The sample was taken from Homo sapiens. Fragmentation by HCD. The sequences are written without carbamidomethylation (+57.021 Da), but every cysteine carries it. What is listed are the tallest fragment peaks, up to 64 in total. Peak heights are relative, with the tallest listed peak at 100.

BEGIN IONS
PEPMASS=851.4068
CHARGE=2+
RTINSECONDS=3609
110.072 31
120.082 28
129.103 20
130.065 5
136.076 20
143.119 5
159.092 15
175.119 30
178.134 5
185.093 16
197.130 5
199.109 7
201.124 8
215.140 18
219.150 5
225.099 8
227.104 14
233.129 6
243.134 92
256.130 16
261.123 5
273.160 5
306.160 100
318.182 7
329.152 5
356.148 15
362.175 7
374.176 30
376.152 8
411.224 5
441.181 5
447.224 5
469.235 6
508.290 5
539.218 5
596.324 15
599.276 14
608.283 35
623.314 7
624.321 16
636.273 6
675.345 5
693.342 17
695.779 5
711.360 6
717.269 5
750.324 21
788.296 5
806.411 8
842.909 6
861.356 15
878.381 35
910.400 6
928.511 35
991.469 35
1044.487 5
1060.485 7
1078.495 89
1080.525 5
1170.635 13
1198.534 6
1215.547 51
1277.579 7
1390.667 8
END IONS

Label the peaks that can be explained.
306.160 (y2) | 243.134 (b2) | 1078.495 (y9) | 1215.547 (y10) | 991.469 (y8) | 608.283 (y10^2) | 878.381 (y7) | 110.072 (Imm-H) | 374.176 (b3) | 175.119 (y1) | 750.324 (y6) | 215.140 (a2) | 693.342 (b6-H2O) | 624.321 (b5) | 861.356 (y7-NH3) | 596.324 (a5) | 599.276 (y10-H2O^2) | 201.124 (int(SI)) | 225.099 (int(HS)) | 1060.485 (y9-H2O) | 711.360 (b6) | 636.273 (y5) | 1198.534 (y10-NH3)

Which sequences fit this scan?
1. LEMIHSIQNSQDMR - secure

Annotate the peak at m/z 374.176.
That peak, m/z 374.176, is b3: the first 3 residues (LEM), charge 1+.

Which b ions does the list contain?
b2, b3, b5 and b6.